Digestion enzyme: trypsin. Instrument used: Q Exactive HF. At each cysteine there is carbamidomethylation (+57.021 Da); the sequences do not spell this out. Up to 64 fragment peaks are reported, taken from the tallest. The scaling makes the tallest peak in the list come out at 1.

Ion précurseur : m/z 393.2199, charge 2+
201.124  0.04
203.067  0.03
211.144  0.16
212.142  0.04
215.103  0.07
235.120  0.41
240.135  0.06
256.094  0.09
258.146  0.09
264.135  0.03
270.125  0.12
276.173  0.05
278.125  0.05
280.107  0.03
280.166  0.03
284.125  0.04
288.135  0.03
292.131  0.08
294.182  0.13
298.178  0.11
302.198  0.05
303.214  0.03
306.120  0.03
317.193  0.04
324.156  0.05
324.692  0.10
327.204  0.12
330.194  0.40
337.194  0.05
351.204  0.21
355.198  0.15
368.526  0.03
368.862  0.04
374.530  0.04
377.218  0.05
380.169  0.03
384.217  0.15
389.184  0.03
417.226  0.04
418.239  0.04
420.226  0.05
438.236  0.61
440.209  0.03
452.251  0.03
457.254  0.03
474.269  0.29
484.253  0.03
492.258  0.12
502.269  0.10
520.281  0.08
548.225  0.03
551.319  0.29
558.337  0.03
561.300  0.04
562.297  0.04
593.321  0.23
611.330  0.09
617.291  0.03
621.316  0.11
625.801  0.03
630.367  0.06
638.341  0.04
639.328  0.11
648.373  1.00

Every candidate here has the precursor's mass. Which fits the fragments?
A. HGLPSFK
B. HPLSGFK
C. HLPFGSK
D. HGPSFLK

B - HPLSGFK. For the b and y ions, the match counts are 5 for A, 9 for B, 4 for C and 3 for D.

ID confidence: firm, 99%
Labelled peaks:
648.373 → y6
438.236 → y4
235.120 → b2
330.194 → b3-18
551.319 → y5
351.204 → y3
211.144 → internal-PL
384.217 → precursor-18(2+)
355.198 → internal-PLSG
294.182 → y2
492.258 → b5
621.316 → b6-18
639.328 → b6
298.178 → internal-PLS
324.692 → y6(2+)
502.269 → internal-PLSGF
258.146 → internal-LSG
611.330 → a6
292.131 → internal-SGF
630.367 → y6-18
240.135 → internal-LSG-18
276.173 → y2-18
420.226 → y4-18
201.124 → internal-LS
417.226 → b4-18
280.166 → internal-PLS-18